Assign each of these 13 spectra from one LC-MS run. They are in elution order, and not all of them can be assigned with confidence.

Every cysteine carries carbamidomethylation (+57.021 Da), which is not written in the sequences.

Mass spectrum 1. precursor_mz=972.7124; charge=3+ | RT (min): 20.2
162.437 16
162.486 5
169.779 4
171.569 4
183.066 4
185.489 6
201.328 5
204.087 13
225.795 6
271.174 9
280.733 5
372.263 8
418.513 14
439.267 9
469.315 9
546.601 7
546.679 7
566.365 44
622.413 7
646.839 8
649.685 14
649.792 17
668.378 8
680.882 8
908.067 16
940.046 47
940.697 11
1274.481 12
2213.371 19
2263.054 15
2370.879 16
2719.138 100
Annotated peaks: 372.263 [y(3) +PKK]; 469.315 [y(4) +P]; 566.365 [y(5) +P]; 271.174 [b(3) +KAA]; 439.267 [b(5) +PA]; 1274.481 [y(22)-H3PO4^2]; 940.046 [parent-H3PO4^3]
Suggested sequence: KAAPAEES[Phospho]DEDEDES[Phospho]EEEEAPPPKK [0.60]

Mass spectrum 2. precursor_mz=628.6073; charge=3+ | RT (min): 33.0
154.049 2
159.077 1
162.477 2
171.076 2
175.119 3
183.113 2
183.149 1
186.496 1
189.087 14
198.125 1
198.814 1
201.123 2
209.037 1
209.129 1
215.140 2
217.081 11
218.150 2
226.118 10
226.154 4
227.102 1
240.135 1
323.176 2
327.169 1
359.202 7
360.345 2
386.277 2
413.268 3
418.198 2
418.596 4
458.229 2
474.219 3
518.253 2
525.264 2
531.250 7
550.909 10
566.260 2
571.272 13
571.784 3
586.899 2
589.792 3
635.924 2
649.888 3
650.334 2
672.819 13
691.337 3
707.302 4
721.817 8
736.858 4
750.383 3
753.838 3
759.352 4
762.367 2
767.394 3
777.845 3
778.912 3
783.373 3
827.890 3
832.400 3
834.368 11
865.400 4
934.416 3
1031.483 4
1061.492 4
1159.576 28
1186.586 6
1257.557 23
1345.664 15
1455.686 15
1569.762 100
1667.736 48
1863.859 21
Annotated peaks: 218.150 [y(2) +AK]; 707.302 [y(6)]; 418.198 [y(7)^2 +K]; 1061.492 [y(9) +PE]; 531.250 [y(9)^2]; 721.817 [y(12)^2 +TIS[Phospho]]; 1667.736 [y(14) +PQ]; 834.368 [y(14)^2]; 217.081 [b(2) +SE]; 201.123 [y(2)-NH3]; 672.819 [y(12)-H3PO4^2]; 736.858 [y(13)-H3PO4^2]; 1569.762 [y(14)-H3PO4]; 189.087 [a(2)]; 198.125 [PQ-CO internal]; 215.140 [TI internal]; 226.118 [PQ internal]; 227.102 [EP internal]; 327.169 [PQT internal]
Suggested sequence: SEPQTIS[Phospho]PEKDDMQAK [0.65] / SEPQT[Phospho]ISPEKDDMQAK [0.20]
Protein match: Microtubule-associated protein 1B-like isoform X1 (LOC113066880, A0A6P6ME03)

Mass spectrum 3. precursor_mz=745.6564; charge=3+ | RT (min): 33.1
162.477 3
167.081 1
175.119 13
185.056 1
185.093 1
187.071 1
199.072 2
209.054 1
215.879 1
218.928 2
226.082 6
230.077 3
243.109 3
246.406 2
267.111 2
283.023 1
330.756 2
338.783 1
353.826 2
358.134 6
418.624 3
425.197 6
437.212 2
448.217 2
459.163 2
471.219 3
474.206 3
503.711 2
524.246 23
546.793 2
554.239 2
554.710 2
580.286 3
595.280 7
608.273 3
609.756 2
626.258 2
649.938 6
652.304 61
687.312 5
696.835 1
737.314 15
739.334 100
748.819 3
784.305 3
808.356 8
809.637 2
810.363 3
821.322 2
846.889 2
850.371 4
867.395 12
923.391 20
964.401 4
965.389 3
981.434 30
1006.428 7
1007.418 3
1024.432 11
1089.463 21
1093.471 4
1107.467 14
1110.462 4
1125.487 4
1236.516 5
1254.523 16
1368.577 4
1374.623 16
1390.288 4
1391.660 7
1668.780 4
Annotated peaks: 175.119 [y(1) +R]; 608.273 [y(5)]; 739.334 [y(6) +M]; 810.363 [y(7) +A]; 609.756 [y(10)^2 +QVT[Phospho]]; 748.819 [b(13)^2]; 923.391 [b(16)^2 +MAM[Oxidation]]; 965.389 [b(17)-NH3^2]
Suggested sequence: SSQSDRVQEQVT[Phospho]AMAM[Oxidation]TNR [0.25] / MDLNKCHEEIDNSIDMDR [0.15] / S[Phospho]SQSDRVQEQVTAMAM[Oxidation]TNR [0.05] / SSQSDRVQEQVT[Phospho]AM[Oxidation]AMTNR [0.05]

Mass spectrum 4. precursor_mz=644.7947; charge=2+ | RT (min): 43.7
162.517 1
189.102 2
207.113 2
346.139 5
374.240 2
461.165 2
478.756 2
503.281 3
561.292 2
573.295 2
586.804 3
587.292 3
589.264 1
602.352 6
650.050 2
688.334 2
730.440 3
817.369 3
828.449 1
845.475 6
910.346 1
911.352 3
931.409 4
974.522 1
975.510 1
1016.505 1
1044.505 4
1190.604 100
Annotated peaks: 374.240 [y(3) +NIK]; 503.281 [y(4) +E]; 602.352 [y(5) +V]; 730.440 [y(6) +K]; 845.475 [y(7) +D]; 974.522 [y(8) +E]; 561.292 [y(9)^2 +F]; 828.449 [y(7)-NH3]; 478.756 [y(8)-H2O^2]; 346.139 [b(3)-H3PO4]; 461.165 [b(4)-H3PO4]; 589.264 [b(5)-H3PO4]; 688.334 [b(6)-H3PO4]; 817.369 [b(7)-H3PO4]; 931.409 [b(8)-H3PO4]; 1044.505 [b(9)-H3PO4]
Suggested sequence: S[Phospho]FEDKVENIK [0.99]
Formula: C53H86N13O22P

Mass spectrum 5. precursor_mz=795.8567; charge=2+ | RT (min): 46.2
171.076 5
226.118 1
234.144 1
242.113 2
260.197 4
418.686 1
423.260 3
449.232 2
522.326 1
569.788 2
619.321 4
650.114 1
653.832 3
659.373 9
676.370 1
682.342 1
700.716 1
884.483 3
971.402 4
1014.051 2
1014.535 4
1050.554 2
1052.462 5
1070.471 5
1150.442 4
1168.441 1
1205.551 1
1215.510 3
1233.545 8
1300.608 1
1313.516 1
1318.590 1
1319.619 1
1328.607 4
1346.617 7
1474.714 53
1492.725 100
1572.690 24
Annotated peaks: 260.197 [y(2) +LK]; 423.260 [y(3) +Y]; 522.326 [y(4) +V]; 569.788 [y(9)^2]; 619.321 [y(10)^2 +V]; 1168.441 [b(10)]; 653.832 [y(11)-H3PO4^2]; 682.342 [y(12)-H3PO4^2]; 971.402 [b(9)-H3PO4]; 1070.471 [b(10)-H3PO4]; 1150.442 [b(10)-H2O]; 1233.545 [b(11)-H3PO4]; 1313.516 [b(11)-H2O]; 1346.617 [b(12)-H3PO4]
Suggested sequence: EGS[Phospho]VSERDEVYLK [0.99]
Formula: C64H104N17O28P
Protein match: RNA binding motif protein 12Bb (rbm12bb, A0A6P6R3P0)

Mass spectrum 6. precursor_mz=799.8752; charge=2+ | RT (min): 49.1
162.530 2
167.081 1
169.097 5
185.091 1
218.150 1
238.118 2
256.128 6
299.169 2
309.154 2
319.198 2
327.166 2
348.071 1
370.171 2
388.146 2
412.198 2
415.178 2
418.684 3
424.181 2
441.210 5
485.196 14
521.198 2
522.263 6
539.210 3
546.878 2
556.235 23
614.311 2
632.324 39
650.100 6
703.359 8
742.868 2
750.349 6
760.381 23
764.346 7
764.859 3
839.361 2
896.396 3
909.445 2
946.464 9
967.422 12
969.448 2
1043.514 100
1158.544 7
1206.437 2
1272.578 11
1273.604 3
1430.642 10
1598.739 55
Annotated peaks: 218.150 [y(2) +AK]; 319.198 [y(3) +T]; 632.324 [y(6) +PSE]; 703.359 [y(7) +A]; 760.381 [y(8) +G]; 946.464 [y(9) +W]; 1043.514 [y(10) +P]; 522.263 [y(10)^2]; 1158.544 [y(11) +D]; 1272.578 [y(12) +N]; 1430.642 [y(14) +SA]; 764.346 [y(15)^2 +P]; 169.097 [b(2) +AP]; 256.128 [b(3) +S]; 327.166 [b(4) +A]; 441.210 [b(5) +N]; 556.235 [b(6) +D]; 839.361 [b(8) +PW]; 896.396 [b(9) +G]; 967.422 [b(10) +A]; 614.311 [y(6)-H2O]; 238.118 [b(3)-H2O]; 309.154 [b(4)-H2O]; 424.181 [b(5)-NH3]; 539.210 [b(6)-NH3]; 299.169 [a(4)]; 1598.739 [parent]; 167.081 [PS-H2O internal]; 185.091 [PS internal]; 370.171 [PSAN internal]; 388.146 [SAND internal]; 412.198 [PWGA internal]; 415.178 [PSET internal]; 485.196 [PSAND internal]
Suggested sequence: APSANDPWGAPSETAK [0.99]
Formula: C69H103N19O25
Protein match: Epsin-1 isoform X1 (epn1b, A0A6P6RJK0)

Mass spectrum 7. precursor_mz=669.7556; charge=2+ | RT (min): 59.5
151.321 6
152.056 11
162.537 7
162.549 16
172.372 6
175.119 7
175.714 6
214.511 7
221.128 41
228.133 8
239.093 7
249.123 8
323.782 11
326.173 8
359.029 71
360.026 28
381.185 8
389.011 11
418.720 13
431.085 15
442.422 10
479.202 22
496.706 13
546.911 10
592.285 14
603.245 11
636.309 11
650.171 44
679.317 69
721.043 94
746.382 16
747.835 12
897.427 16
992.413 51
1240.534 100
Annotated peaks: 175.119 [y(1) +R]; 479.202 [y(4) +CSG]; 592.285 [y(5) +L]; 679.317 [y(6) +S]; 249.123 [b(2) +TF]; 992.413 [y(9)-H3PO4]; 496.706 [y(9)-H3PO4^2]; 221.128 [a(2)]
Suggested sequence: TFS[Phospho]DESLCSGR [0.99]
Formula: C50H80N15O24PS

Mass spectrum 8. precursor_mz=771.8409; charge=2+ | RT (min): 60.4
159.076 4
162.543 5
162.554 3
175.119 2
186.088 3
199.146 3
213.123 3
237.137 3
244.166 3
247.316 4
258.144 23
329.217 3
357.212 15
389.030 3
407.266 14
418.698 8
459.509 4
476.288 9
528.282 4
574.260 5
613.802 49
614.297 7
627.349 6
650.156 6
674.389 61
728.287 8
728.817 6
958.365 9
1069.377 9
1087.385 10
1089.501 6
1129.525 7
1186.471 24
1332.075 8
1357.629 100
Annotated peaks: 244.166 [y(2) +PK]; 958.365 [y(8)]; 1186.471 [y(10) +VE]; 159.076 [b(2) +TG]; 258.144 [b(3) +V]; 357.212 [b(4) +V]; 1069.377 [y(9)-H2O]; 329.217 [a(4)]
Suggested sequence: TGVVVETEGDMT[Phospho]PK [0.80] / TGVVVET[Phospho]EGDMTPK [0.10]

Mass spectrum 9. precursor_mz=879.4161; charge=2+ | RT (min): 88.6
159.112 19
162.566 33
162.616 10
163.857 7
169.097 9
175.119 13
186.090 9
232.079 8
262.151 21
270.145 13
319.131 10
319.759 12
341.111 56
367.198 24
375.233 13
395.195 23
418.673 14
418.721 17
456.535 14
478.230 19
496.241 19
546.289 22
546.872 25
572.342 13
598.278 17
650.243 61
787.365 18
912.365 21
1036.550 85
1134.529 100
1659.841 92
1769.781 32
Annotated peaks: 175.119 [y(1) +R]; 262.151 [y(2) +S]; 375.233 [y(3) +L]; 1134.529 [y(10)]; 395.195 [b(4)]; 496.241 [b(5) +T]; 1036.550 [y(10)-H3PO4]; 478.230 [b(5)-H2O]; 367.198 [a(4)]
Suggested sequence: [Gln->pyro-Glu]-QPSVTQPNQGS[Phospho]PVLSR [0.90]
Formula: C71H117N22O28P
Protein match: Tensin-1-like isoform X1 (LOC113108284, A0A6P6Q494)

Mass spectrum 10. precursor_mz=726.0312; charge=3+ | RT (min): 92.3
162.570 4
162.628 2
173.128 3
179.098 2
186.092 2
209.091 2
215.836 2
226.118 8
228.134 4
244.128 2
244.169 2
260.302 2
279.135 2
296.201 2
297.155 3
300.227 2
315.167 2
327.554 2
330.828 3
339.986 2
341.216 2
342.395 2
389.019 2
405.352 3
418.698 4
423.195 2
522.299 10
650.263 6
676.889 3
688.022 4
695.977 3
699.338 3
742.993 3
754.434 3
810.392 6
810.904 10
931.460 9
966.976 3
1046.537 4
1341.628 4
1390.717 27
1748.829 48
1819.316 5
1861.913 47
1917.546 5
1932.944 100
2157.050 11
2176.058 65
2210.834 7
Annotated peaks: 522.299 [y(4)]; 1390.717 [y(11)]; 810.392 [y(13)^2 +ND]; 1748.829 [y(14) +E]; 1861.913 [y(15) +L]; 931.460 [y(15)^2]; 1932.944 [y(16) +A]; 966.976 [y(16)^2]; 244.128 [b(2) +DK]; 315.167 [b(3) +A]; 226.118 [b(2)-H2O]; 297.155 [b(3)-H2O]; 2176.058 [parent]
Suggested sequence: DKALENDNRPVTWDSFLR [0.90]
Formula: C95H146N28O31
Protein match: PHD finger protein 24-like isoform X1 (LOC113109705, A0A6P6QB03)

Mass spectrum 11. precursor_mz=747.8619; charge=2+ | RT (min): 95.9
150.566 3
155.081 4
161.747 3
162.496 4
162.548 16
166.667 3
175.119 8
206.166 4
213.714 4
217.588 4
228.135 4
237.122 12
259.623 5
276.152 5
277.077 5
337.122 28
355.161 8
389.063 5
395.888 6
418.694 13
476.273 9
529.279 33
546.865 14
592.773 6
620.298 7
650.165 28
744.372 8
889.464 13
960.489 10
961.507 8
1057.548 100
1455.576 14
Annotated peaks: 276.152 [y(2) +EK]; 476.273 [y(4) +TV]; 889.464 [y(9)]; 960.489 [y(10) +A]; 1057.548 [y(11) +P]; 529.279 [y(11)^2]; 337.122 [b(2) +[Acetyl]-MY]; 228.135 [AGV internal]; 355.161 [PAAD internal]
Suggested sequence: [Acetyl]-MYTPAADAGVTVEK [0.90]
Formula: C65H103N15O23S
Protein match: Glutathione hydrolase (ggt7, A0A6P6JAX6)

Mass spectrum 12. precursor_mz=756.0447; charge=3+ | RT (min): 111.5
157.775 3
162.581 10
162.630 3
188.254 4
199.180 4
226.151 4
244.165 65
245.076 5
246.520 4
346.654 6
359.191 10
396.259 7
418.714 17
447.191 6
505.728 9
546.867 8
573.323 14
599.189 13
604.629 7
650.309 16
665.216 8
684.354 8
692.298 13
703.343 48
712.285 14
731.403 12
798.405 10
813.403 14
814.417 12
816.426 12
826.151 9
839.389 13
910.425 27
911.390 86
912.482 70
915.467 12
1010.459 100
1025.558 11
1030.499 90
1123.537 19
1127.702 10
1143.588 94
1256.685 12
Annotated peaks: 244.165 [y(2) +PK]; 359.191 [y(3) +D]; 573.323 [y(5) +LT]; 915.467 [y(8) +ENV]; 1030.499 [y(9) +D]; 1143.588 [y(10) +L]; 1256.685 [y(11) +L]; 911.390 [b(8)]; 1010.459 [b(9) +V]; 505.728 [b(9)^2]; 1123.537 [b(10) +L]; 396.259 [b(4)-H3PO4]; 692.298 [b(6)-H2O]; 346.654 [b(6)-H2O^2]; 813.403 [b(8)-H3PO4]; 447.191 [b(8)-H2O^2]; 912.482 [b(9)-H3PO4]; 1025.558 [b(10)-H3PO4]; 798.405 [b(15)-H3PO4^2]; 245.076 [DE internal]
Suggested sequence: KVS[Phospho]VSESNVLLDENVLTDPK [0.60] / KVSVS[Phospho]ESNVLLDENVLTDPK [0.25]

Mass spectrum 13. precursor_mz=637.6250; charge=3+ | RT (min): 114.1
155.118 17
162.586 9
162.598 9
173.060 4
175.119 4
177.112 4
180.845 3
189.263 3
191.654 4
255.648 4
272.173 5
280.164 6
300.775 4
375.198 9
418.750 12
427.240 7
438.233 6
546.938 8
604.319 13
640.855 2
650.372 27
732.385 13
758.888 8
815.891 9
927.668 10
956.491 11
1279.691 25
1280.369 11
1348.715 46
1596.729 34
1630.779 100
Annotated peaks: 175.119 [y(1) +R]; 604.319 [y(5)]; 732.385 [y(6) +Q]; 956.491 [y(8) +SH]; 1279.691 [y(11) +PLL]; 1630.779 [y(14) +PSS[Phospho]]; 815.891 [y(14)^2]; 1348.715 [y(12)-H3PO4]; 280.164 [b(3)-H3PO4]
Suggested sequence: S[Phospho]LPSS[Phospho]PLLSHQALNMR [0.75] / S[Phospho]LPS[Phospho]SPLLSHQALNMR [0.15] / S[Phospho]LPSSPLLS[Phospho]HQALNMR [0.05]

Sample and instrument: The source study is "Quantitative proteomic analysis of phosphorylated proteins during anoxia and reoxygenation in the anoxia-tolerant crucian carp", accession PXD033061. Organism of origin: Carassius carassius. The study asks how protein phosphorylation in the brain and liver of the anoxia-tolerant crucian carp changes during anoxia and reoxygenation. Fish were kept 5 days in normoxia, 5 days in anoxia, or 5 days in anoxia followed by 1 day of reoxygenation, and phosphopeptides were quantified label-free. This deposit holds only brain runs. The sample: material: brain; extract: phosphopeptides (TiO2 enrichment). Enzymatic digestion was performed using trypsin. The instrument was Q Exactive.